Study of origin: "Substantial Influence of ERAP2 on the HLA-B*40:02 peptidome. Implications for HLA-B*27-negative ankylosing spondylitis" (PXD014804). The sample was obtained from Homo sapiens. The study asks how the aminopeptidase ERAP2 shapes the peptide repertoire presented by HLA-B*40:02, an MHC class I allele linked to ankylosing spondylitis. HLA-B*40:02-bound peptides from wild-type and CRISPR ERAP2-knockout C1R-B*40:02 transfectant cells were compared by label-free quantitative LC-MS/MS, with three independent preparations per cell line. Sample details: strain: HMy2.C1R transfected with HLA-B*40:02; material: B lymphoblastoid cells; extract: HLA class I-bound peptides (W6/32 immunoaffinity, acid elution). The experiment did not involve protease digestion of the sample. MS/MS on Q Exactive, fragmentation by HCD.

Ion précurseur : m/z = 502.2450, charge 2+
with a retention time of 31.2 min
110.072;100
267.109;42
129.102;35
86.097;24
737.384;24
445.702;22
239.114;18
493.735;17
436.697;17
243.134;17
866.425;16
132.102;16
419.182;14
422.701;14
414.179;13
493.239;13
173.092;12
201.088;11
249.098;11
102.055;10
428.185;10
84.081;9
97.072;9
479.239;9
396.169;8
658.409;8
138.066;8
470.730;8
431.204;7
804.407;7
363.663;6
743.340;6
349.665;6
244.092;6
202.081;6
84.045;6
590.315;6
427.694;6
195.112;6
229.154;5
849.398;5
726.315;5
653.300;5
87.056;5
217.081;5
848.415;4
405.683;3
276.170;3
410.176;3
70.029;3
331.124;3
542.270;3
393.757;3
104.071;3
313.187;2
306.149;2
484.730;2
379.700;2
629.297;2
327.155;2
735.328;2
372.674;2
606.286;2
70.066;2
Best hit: HEFKSNEL [high]
Modifications: none; Molecular formula: C44H66N12O15; Theoretical neutral mass: 1002.4771 Da; Precursor error: -1.6 ppm; Matched intensity: 66%; Backbone bonds with an ion: 7 of 7; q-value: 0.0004; Protein match: Exportin-2 (CSE1L, P55060); Order taken from the database: none
Fragment assignments:
132.102,y1
590.315,y5
737.384,y6
866.425,y7
267.109,b2
414.179,b3
542.270,b4
629.297,b5
743.340,b6
436.697,b7(2+)
243.134,y2-H2O
848.415,y7-H2O
849.398,y7-NH3
249.098,b2-H2O
396.169,b3-H2O
306.149,b5-H2O(2+)
726.315,b6-NH3
363.663,b6-NH3(2+)
427.694,b7-H2O(2+)
428.185,b7-NH3(2+)
239.114,a2
493.239,p-H2O(2+)
493.735,p-NH3(2+)
202.081,SN internal
244.092,NE internal
276.170,FK internal
331.124,SNE internal
84.045,Imm-E-H2O
84.081,Imm-K-NH3
86.097,Imm-L/I
87.056,Imm-N
102.055,Imm-E
110.072,Imm-H